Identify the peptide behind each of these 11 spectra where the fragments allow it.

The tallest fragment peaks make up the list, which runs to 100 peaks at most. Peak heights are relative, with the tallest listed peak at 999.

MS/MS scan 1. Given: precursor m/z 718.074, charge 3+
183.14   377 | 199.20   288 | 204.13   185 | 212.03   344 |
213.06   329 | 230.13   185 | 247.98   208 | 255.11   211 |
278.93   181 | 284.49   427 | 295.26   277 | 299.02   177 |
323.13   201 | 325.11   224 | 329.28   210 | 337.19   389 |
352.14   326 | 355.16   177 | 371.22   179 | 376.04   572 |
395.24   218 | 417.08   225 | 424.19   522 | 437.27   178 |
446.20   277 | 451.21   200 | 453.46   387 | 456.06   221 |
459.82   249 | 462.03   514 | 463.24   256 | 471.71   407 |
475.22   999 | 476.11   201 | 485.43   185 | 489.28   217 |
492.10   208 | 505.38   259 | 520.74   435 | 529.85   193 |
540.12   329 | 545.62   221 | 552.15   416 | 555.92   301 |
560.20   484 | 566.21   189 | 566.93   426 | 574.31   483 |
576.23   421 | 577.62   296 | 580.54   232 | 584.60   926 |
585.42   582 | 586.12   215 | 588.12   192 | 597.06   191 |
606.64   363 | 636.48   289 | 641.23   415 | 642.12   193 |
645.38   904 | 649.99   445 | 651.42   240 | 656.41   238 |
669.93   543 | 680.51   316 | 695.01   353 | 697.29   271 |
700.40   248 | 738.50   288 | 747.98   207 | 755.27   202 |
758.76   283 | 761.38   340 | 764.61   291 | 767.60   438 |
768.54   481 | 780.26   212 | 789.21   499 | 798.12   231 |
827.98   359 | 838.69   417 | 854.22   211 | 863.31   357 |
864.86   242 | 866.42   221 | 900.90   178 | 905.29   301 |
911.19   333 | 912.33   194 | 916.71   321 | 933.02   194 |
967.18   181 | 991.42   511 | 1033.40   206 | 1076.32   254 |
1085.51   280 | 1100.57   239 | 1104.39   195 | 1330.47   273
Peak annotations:
* 376.04 = y(1)
* 471.71 = b(7)-H3PO4++
* 475.22 = y(2)
* 476.11 = y(2) 13C
* 520.74 = b(7)++
* 574.31 = y(3)
* 584.60 = b(8)++
* 586.12 = b(4)-H3PO4
* 641.23 = b(9)++
* 645.38 = y(4)
* 700.40 = b(5)-H3PO4
* 780.26 = b(5)-H2O
* 798.12 = b(5) or y(13)-H3PO4++
* 911.19 = b(6)
* 912.33 = b(6) 13C
Proposed sequence: (+229.16)-ETS(+79.97)GNLEQLLLAVVK(+229.16)
Est. probability: 0.70
Alternative assignments: (+229.16)-ET(+79.97)SGNLEQLLLAVVK(+229.16) (prob. 0.30)
Organism: Homo sapiens | Neutral mass: 2151.200 Da

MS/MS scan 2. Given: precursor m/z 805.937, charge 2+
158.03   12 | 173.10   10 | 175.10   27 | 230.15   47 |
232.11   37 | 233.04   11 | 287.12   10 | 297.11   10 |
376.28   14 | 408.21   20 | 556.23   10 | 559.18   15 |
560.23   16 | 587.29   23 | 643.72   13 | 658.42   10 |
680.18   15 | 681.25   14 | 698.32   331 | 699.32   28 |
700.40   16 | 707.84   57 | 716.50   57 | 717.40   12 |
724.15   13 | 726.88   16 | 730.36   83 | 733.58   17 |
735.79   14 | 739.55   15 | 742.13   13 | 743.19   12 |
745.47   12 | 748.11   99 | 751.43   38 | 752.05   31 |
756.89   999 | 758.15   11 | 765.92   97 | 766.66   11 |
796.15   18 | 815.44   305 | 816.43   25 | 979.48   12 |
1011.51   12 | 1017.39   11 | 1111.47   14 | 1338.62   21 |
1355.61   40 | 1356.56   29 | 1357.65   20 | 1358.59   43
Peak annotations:
* 175.10 = y(1)
* 587.29 = b(1)
* 698.32 = y(7)-H3PO4
* 756.89 = prec-H3PO4++
* 815.44 = b(3)
* 816.43 = b(3) 13C
* 1338.62 = b(9)-H3PO4
Proposed sequence: (+229.16)-K(+229.16)LDPAQS(+79.97)ASR
Est. probability: 0.80
Alternative assignments: (+229.16)-K(+229.16)LDPAQSAS(+79.97)R (prob. 0.20)
Organism: Homo sapiens | Neutral mass: 1609.859 Da

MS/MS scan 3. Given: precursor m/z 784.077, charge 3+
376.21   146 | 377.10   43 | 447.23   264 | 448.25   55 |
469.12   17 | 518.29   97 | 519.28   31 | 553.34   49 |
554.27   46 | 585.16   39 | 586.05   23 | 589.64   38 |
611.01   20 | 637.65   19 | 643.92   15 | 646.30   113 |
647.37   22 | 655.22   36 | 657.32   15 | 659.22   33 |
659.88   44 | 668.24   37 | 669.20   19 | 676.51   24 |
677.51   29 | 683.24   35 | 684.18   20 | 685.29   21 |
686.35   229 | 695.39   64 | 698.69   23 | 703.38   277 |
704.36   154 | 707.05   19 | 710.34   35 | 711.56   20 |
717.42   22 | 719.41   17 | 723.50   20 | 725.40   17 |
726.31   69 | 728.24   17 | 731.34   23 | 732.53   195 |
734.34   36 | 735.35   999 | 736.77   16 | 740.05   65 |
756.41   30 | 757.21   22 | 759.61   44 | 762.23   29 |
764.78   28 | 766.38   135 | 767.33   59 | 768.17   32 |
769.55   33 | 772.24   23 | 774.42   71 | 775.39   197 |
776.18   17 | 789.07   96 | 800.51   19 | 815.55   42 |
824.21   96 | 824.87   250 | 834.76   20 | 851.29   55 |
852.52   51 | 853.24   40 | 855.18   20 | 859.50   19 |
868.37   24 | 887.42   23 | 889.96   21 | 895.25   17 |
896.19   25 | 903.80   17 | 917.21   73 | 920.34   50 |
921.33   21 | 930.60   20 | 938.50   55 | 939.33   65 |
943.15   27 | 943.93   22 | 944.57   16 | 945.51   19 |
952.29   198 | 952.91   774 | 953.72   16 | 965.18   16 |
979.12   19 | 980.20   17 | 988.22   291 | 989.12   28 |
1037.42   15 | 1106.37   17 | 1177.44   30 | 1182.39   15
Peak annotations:
* 376.21 = y(1)
* 377.10 = y(1) 13C
* 447.23 = y(2)
* 448.25 = y(2) 13C
* 518.29 = y(3)
* 519.28 = y(3) 13C
* 646.30 = y(4)
* 647.37 = y(4) 13C
* 668.24 = b(12)++
* 683.24 = b(4)
* 684.18 = b(4) 13C
* 686.35 = y(5)-NH3
* 703.38 = y(5)
* 704.36 = y(5) 13C
* 732.53 = b(14)++
* 756.41 = y(6)-H2O
* 774.42 = y(6)
* 775.39 = b(16)-H3PO4++
* 789.07 = b(15)++
* 824.87 = b(16)++
* 851.29 = b(6)
* 887.42 = y(7)
* 920.34 = b(7)-H2O
* 952.91 = b(19)++
* 988.22 = b(20)++ or y(20)-H2O++
* 1177.44 = b(10)
Proposed sequence: (+229.16)-QSS(+79.97)APASPAASAAGLAGQAAK(+229.16)
Est. probability: 0.50
Alternative assignments: (+229.16)-QS(+79.97)SAPASPAASAAGLAGQAAK(+229.16) (prob. 0.40); (+229.16)-QSSAPAS(+79.97)PAASAAGLAGQAAK(+229.16) (prob. 0.05)
Neutral mass: 2349.209 Da

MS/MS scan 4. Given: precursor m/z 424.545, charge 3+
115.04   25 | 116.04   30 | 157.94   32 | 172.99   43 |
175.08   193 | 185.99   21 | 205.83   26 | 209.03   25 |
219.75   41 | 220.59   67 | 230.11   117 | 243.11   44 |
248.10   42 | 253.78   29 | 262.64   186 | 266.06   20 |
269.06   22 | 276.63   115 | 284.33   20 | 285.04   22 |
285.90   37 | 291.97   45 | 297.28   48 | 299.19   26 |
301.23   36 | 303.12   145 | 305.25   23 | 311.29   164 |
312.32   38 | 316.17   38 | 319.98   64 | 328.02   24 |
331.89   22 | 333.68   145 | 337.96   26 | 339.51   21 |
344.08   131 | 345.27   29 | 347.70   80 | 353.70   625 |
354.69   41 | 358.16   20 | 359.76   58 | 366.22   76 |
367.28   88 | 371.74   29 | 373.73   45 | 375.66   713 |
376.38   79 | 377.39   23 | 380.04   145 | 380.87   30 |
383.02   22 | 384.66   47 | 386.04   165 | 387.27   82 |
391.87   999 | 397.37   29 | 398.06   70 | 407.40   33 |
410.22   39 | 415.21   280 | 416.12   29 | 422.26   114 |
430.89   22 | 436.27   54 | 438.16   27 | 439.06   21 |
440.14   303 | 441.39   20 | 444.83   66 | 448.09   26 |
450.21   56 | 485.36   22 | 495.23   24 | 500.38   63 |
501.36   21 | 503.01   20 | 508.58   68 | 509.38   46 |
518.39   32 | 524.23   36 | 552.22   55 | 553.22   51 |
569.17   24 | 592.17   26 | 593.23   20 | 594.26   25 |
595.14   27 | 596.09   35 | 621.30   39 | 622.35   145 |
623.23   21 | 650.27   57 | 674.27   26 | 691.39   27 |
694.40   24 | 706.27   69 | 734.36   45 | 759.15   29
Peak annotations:
* 175.08 = y(1)
* 276.63 = b(3)++
* 303.12 = y(2)
* 311.29 = b(4)-H3PO4++
* 316.17 = a(1)
* 344.08 = b(1)
* 391.87 = prec-H3PO4+++
* 415.21 = b(2)
* 416.12 = b(2) 13C
* 422.26 = y(3)-H2O
* 436.27 = b(6)-H3PO4++
* 440.14 = y(3)
* 524.23 = a(3)
* 552.22 = b(3)
* 621.30 = b(4)-H3PO4
* 622.35 = y(5)-H3PO4
* 623.23 = y(5)-H3PO4 13C
* 734.36 = b(5)-H3PO4
Proposed sequence: (+229.16)-NAHS(+79.97)IHQR
Est. probability: 0.99
Neutral mass: 1270.613 Da

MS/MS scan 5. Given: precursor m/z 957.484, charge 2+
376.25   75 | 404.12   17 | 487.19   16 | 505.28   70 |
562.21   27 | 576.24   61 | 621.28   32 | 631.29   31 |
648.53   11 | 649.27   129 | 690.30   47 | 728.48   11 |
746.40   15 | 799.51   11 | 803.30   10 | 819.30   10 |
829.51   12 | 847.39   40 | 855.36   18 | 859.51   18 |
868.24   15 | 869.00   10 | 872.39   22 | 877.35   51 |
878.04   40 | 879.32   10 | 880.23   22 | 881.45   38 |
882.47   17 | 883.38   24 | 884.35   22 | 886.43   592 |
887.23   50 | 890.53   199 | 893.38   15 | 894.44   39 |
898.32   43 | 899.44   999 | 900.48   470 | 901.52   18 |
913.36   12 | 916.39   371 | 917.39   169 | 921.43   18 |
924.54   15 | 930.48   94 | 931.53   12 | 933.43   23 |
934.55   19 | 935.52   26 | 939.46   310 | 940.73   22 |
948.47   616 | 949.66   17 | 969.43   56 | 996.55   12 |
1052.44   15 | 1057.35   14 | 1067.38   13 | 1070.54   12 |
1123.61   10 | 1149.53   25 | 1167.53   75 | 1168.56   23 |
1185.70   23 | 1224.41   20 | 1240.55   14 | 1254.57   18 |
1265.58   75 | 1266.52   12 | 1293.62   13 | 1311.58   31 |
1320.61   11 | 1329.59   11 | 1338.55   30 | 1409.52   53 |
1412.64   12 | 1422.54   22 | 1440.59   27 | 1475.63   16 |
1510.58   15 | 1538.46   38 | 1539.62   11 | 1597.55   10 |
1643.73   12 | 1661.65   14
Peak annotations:
* 562.21 = b(4)
* 576.24 = y(3)
* 621.28 = a(5)
* 631.29 = b(5)-H2O
* 649.27 = b(5)
* 690.30 = y(4)
* 847.39 = b(7)
* 883.38 = y(6)-NH3
* 916.39 = b(8)-H3PO4
* 917.39 = b(8)-H3PO4 13C
* 948.47 = prec-H2O++
* 969.43 = y(7)-H3PO4
* 1070.54 = y(8)-H3PO4
* 1167.53 = y(9)-H3PO4
* 1240.55 = b(11)-H3PO4
* 1265.58 = y(9)
* 1266.52 = y(9) 13C
* 1338.55 = b(11)
* 1440.59 = b(13)-H3PO4
Proposed sequence: (+229.16)-SSTGSPTS(+79.97)PLNAEK(+229.16)
Est. probability: 0.99
Organism: Homo sapiens | Neutral mass: 1912.953 Da

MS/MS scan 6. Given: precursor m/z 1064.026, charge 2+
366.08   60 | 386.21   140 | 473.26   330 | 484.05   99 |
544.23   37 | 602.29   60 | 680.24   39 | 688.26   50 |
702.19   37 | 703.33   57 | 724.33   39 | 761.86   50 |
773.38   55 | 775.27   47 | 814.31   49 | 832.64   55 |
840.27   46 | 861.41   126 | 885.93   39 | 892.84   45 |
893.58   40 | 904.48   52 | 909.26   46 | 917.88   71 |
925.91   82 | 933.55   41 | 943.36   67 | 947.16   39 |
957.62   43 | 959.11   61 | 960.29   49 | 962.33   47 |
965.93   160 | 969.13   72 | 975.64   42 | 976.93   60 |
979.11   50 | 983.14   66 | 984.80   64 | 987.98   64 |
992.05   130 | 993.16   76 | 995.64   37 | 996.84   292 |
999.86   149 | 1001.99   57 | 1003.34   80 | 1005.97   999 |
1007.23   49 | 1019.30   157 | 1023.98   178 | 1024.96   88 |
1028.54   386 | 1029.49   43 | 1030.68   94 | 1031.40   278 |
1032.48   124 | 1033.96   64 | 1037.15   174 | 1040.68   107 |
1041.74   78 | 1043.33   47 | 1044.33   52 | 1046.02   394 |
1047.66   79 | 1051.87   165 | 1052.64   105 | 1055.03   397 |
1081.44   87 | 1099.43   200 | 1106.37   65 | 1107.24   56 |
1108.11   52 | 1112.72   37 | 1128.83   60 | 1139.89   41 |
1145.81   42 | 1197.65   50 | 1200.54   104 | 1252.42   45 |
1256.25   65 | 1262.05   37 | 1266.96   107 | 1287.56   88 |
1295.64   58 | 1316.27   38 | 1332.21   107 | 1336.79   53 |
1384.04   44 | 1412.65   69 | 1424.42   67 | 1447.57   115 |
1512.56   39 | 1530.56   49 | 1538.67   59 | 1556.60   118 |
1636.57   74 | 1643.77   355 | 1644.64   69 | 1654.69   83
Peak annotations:
* 386.21 = b(2)-H3PO4
* 473.26 = y(2)
* 484.05 = b(2)
* 602.29 = y(3)
* 680.24 = b(4)
* 703.33 = y(4)
* 724.33 = y(11)++
* 840.27 = b(5)
* 909.26 = b(6)-H2O
* 1028.54 = y(7)
* 1029.49 = y(7) 13C
* 1055.03 = prec-H2O++
* 1081.44 = b(8)-H2O
* 1099.43 = b(8)
* 1197.65 = b(10)-H3PO4
* 1200.54 = y(9)
* 1287.56 = y(10)
* 1295.64 = b(10)
* 1447.57 = y(11)
* 1556.60 = b(13)-H3PO4
* 1636.57 = b(13)-H2O
* 1643.77 = y(13)
* 1644.64 = y(13) 13C
* 1654.69 = b(13)
Proposed sequence: (+229.16)-SS(+79.97)PVC(+57.02)STAPVETEPK(+229.16)
Est. probability: 0.85
Alternative assignments: (+229.16)-S(+79.97)SPVC(+57.02)STAPVETEPK(+229.16) (prob. 0.15)
Organism: Homo sapiens | Neutral mass: 2126.037 Da

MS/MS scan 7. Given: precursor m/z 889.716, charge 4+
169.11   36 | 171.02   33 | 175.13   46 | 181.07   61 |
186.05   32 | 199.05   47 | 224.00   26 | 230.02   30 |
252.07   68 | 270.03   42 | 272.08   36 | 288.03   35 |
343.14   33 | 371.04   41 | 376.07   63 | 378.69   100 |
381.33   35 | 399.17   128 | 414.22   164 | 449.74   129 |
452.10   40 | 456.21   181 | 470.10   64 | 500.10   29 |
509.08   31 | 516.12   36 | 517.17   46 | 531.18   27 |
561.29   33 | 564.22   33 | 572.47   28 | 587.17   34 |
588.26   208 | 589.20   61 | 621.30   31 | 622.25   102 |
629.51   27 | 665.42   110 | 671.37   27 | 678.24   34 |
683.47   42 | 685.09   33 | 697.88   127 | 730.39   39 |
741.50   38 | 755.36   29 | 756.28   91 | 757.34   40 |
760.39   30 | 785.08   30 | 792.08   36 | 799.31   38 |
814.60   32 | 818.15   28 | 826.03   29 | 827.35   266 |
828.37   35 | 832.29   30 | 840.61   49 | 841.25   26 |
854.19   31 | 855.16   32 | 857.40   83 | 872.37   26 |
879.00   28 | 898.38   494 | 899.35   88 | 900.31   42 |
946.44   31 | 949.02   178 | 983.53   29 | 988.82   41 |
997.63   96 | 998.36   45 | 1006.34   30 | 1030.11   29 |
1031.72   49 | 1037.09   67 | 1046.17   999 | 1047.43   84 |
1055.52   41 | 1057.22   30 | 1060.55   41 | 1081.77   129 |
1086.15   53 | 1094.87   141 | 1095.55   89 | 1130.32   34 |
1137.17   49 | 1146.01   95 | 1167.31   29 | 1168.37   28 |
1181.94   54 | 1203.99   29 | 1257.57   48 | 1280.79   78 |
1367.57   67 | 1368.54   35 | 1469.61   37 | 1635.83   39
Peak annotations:
* 175.13 = y(1)
* 288.03 = y(2)
* 378.69 = b(6)++
* 414.22 = b(7)++
* 449.74 = b(8)++
* 456.21 = y(4)
* 517.17 = b(3)
* 588.26 = b(4)
* 589.20 = b(4) 13C
* 622.25 = y(6)-H3PO4
* 665.42 = y(19)-H3PO4+++ or y(18)+++
* 678.24 = y(12)++
* 697.88 = y(20)-H3PO4+++ or y(19)+++
* 756.28 = b(6)
* 757.34 = b(6) 13C
* 827.35 = b(7)
* 828.37 = b(7) 13C
* 857.40 = y(16)-H3PO4++
* 898.38 = b(8)
* 899.35 = b(8) 13C
* 949.02 = y(18)-H3PO4++
* 997.63 = y(19)-H3PO4++
* 1046.17 = y(20)-H3PO4++ or y(19)++
* 1081.77 = y(21)-H3PO4++
* 1094.87 = y(20)++
* 1146.01 = y(22)-H3PO4++
* 1257.57 = y(12)-H3PO4
* 1367.57 = b(13)
* 1368.54 = b(13) 13C
Proposed sequence: (+229.16)-ESAAPAAAPTAEAPPPSVVTRPEPQALPS(+79.97)PAIR
Est. probability: 0.99
Organism: Homo sapiens | Neutral mass: 3554.835 Da

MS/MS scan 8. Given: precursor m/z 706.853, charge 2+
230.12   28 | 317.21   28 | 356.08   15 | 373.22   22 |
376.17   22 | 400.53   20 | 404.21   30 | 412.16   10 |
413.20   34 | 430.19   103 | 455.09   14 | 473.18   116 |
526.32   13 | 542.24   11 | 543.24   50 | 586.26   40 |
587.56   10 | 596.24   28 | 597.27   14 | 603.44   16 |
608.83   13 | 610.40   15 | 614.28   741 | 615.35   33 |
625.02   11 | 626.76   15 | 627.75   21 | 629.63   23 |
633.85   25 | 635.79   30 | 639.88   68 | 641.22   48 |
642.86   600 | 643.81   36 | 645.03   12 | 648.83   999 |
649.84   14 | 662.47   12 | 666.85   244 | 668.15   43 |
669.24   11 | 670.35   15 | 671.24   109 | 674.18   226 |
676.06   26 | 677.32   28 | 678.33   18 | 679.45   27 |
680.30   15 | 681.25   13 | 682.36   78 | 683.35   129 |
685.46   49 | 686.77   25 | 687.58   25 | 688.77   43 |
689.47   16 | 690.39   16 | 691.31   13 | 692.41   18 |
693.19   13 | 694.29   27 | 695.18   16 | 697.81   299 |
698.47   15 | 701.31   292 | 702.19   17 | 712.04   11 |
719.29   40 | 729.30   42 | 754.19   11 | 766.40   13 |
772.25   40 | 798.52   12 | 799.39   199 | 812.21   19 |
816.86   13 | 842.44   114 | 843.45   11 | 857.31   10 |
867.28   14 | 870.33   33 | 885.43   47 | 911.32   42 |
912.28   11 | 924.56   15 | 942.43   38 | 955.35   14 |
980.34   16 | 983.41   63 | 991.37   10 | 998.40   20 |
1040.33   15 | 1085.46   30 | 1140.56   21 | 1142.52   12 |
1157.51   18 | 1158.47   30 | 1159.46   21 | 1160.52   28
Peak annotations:
* 317.21 = b(1)
* 373.22 = y(3)
* 376.17 = a(2)
* 404.21 = b(2)
* 430.19 = y(4)
* 473.18 = b(3)-H3PO4
* 586.26 = b(4)-H3PO4
* 596.24 = y(6)-H2O
* 614.28 = y(6)
* 615.35 = y(6) 13C
* 697.81 = prec-H2O++
* 701.31 = b(5)-H3PO4
* 702.19 = b(5)-H3PO4 13C
* 729.30 = y(7)
* 772.25 = b(6)-H3PO4
* 799.39 = b(5)
* 842.44 = y(8)
* 843.45 = y(8) 13C
* 870.33 = b(6)
* 885.43 = b(7)-H3PO4
* 942.43 = b(8)-H3PO4
* 983.41 = b(7)
* 998.40 = y(10)-H3PO4
* 1140.56 = b(10)-H3PO4
Proposed sequence: (+229.16)-SSS(+79.97)LDALGPTR
Est. probability: 0.95
Organism: Homo sapiens | Neutral mass: 1411.691 Da

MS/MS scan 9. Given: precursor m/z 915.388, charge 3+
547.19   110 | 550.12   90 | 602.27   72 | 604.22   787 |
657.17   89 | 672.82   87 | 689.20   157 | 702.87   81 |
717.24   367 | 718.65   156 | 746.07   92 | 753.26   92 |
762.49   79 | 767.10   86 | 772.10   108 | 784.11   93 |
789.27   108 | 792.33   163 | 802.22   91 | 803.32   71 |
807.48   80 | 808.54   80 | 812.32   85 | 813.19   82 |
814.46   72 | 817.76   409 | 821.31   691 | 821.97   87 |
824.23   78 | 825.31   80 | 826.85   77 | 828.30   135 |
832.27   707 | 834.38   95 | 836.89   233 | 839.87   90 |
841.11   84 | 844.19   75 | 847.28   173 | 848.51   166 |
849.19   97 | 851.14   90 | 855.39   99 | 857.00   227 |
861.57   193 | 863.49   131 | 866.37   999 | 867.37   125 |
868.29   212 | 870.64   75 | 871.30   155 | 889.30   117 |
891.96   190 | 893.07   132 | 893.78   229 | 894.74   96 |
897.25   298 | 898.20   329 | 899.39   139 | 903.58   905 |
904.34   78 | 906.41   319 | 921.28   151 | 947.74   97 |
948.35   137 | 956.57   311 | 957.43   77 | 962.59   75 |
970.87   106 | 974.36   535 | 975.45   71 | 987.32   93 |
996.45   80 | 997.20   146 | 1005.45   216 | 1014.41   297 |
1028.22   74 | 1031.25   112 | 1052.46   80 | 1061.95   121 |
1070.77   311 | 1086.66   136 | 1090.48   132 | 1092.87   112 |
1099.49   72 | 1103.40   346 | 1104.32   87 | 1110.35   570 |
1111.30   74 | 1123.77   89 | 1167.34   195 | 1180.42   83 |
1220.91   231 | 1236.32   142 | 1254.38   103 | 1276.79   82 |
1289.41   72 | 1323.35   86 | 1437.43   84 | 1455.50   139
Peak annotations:
* 547.19 = y(4)
* 604.22 = y(5)
* 717.24 = y(6)
* 789.27 = y(14)++
* 817.76 = y(15)++
* 821.31 = b(13)++
* 832.27 = y(7)
* 836.89 = b(14)-H3PO4++
* 921.28 = b(15)++
* 956.57 = b(16)++
* 974.36 = y(9)
* 975.45 = y(9) 13C
* 997.20 = b(7)
* 1014.41 = b(17)++
* 1070.77 = b(18)++
* 1099.49 = b(19)++
* 1103.40 = y(10)
* 1104.32 = y(10) 13C
* 1110.35 = b(8)
* 1111.30 = b(8) 13C
* 1167.34 = b(9)
* 1220.91 = b(21)++
* 1254.38 = b(10)
* 1289.41 = y(11)
* 1455.50 = b(12)
Proposed sequence: (+229.16)-SAS(+79.97)PDDDLGSSNWEAADLGNEER
Est. probability: 0.95
Organism: Homo sapiens | Neutral mass: 2743.142 Da

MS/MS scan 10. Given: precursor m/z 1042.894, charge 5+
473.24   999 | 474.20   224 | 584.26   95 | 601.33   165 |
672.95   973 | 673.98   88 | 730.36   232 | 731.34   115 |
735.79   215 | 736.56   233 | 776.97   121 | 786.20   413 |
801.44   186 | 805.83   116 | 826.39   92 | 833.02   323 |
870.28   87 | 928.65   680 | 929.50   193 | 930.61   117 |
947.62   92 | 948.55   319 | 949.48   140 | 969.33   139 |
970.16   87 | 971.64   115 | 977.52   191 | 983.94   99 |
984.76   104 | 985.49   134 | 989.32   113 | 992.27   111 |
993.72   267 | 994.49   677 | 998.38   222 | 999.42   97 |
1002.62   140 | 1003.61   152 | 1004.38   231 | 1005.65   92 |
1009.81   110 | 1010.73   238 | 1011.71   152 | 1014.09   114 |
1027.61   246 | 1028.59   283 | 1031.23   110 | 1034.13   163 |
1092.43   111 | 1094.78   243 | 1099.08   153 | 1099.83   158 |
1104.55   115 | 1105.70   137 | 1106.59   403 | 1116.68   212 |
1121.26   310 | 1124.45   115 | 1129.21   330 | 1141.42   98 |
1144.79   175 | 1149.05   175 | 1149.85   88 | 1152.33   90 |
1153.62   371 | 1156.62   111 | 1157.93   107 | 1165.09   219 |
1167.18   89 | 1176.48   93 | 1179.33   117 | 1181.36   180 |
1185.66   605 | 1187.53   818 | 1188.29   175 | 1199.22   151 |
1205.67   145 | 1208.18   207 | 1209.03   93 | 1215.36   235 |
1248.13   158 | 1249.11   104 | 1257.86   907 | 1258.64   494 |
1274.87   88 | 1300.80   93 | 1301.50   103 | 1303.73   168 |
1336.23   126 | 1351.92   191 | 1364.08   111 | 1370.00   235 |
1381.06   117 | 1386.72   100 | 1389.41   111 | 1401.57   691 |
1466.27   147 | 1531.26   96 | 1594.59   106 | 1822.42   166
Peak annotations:
* 473.24 = y(2)
* 474.20 = y(2) 13C
* 601.33 = y(3)
* 672.95 = b(8)++
* 730.36 = y(4)
* 731.34 = y(4) 13C
* 786.20 = b(10)++
* 801.44 = y(5)
* 948.55 = b(13)++
* 992.27 = b(14)++
* 1104.55 = y(8)
* 1205.67 = y(9)
* 1208.18 = b(18)++
* 1257.86 = b(19)++
* 1301.50 = b(20)++
* 1351.92 = b(21)++
* 1401.57 = b(22)++
* 1594.59 = b(25)++
Proposed sequence: (+229.16)-LAEGEEEK(+229.16)PEPDISSEESVSTVEEQENET(+79.97)PPATSSEAEQPK(+229.16)
Est. probability: 0.90
Organism: Homo sapiens | Neutral mass: 5209.434 Da

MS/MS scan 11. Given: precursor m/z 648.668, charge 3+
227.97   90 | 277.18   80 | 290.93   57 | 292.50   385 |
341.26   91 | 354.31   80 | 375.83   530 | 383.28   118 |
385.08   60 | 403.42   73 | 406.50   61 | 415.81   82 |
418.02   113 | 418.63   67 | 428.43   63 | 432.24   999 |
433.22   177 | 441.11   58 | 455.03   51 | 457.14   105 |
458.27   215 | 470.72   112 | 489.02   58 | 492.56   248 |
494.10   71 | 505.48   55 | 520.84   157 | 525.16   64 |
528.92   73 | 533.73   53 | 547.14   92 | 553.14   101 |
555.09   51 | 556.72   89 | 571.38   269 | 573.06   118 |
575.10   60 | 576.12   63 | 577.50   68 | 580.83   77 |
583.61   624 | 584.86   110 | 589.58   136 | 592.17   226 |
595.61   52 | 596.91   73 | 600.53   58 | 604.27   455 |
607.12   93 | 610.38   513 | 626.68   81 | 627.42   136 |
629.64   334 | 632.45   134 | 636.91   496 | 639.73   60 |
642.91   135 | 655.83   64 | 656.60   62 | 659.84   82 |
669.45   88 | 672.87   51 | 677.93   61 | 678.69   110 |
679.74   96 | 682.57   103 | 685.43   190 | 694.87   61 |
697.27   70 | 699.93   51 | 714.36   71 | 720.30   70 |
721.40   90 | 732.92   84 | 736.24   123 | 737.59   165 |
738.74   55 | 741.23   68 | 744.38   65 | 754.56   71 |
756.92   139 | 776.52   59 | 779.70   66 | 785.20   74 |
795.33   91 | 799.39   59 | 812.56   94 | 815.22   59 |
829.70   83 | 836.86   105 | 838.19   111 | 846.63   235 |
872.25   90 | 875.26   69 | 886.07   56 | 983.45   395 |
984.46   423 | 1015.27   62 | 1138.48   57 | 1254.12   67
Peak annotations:
* 277.18 = b(2)++
* 292.50 = b(3)-H3PO4++
* 341.26 = b(3)++
* 354.31 = y(3)-NH3
* 375.83 = b(4)-H3PO4++
* 432.24 = b(5)-H3PO4++
* 458.27 = y(4)
* 492.56 = y(9)++
* 553.14 = b(2)
* 571.38 = y(5)
* 583.61 = y(11)-H3PO4++
* 632.45 = y(11)++
* 642.91 = prec-H2O+++
* 694.87 = b(10)-H3PO4++
* 983.45 = y(9)
Proposed sequence: (+229.16)-RS(+79.97)QS(+79.97)LPTTLLSPVR
Est. probability: 0.99
Organism: Homo sapiens | Neutral mass: 1942.982 Da

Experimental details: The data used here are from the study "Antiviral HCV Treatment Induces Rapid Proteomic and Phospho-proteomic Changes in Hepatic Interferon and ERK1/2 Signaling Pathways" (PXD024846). The sample was obtained from Homo sapiens. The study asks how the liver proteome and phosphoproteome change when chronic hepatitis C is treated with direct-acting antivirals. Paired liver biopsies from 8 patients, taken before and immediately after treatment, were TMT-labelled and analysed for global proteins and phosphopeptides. Spectra were acquired on Orbitrap Fusion. Expect fragment mass errors of up to 0.5 m/z.